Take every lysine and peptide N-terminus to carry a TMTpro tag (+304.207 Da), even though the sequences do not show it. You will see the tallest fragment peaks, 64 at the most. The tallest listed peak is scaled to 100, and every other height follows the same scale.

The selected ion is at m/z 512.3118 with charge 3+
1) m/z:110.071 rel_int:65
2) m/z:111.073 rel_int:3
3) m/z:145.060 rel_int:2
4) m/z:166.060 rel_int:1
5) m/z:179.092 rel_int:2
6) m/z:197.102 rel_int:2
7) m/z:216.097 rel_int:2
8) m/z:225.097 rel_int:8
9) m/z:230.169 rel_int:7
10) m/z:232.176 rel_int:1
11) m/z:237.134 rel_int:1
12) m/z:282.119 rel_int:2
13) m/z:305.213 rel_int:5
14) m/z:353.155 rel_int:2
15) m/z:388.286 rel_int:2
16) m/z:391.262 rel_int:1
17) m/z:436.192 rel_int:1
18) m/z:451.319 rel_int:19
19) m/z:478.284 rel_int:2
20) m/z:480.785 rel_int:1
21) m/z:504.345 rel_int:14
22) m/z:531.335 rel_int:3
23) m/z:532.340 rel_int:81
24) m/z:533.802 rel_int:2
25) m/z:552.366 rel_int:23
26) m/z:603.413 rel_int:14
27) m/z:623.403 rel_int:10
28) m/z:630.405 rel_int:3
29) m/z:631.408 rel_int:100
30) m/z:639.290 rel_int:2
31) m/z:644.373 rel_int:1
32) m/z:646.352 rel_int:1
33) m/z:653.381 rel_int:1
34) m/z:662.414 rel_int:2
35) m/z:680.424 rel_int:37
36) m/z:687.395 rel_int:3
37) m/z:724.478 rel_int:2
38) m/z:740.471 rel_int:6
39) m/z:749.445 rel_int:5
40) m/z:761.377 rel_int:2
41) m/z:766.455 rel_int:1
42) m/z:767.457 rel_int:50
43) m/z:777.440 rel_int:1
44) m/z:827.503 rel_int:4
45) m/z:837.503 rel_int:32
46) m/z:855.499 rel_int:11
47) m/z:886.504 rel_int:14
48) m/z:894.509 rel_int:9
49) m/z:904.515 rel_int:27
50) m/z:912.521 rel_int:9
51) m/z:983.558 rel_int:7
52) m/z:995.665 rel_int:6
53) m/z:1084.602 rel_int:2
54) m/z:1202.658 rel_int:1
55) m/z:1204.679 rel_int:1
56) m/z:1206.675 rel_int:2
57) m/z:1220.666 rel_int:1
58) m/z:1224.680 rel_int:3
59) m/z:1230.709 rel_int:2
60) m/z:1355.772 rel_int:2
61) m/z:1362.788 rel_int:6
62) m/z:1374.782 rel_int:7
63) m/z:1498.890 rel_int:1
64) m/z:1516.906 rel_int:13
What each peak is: 451.319: y1+ +K; 552.366: y2+ +T; 623.403: y3+ +A; 680.424: y4+ +G; 767.457: y5+ +S; 904.515: y6+ +H; 532.340: b2+ +NL; 631.408: b3+ +V; 855.499: b5+ +HS; 912.521: b6+ +G; 983.558: b7+ +A; 1084.602: b8+ +T; 662.414: y4-H2O+; 749.445: y5-H2O+; 886.504: y6-H2O+; 894.509: b6-H2O+; 533.802: b8-H2O++; 391.262: a1+; 504.345: a2+; 603.413: a3+; 827.503: a5+; 145.060: internal SG; 197.102: internal HS-CO; 216.097: internal SGA; 225.097: internal HS; 237.134: internal VH; 282.119: internal HSG; 353.155: internal HSGA; 110.071: imm H; 305.213: intact tag; 111.073: imm H isotope
Proposed peptides:
* NLVHSGATK (99%)
Formula: C55[13C]14H117N15[15N]4O19; Theoretical neutral mass: 1533.9124 Da; Error: +0.7 ppm; Bond coverage: 7 of 8; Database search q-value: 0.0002; Precursor neutral mass: 1533.914 Da; Order taken from the database: N1-L2

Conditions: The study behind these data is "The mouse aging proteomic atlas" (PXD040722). The sample originates from Mus musculus. Digestion was done with trypsin. Analysis was carried out on Orbitrap Fusion Lumos.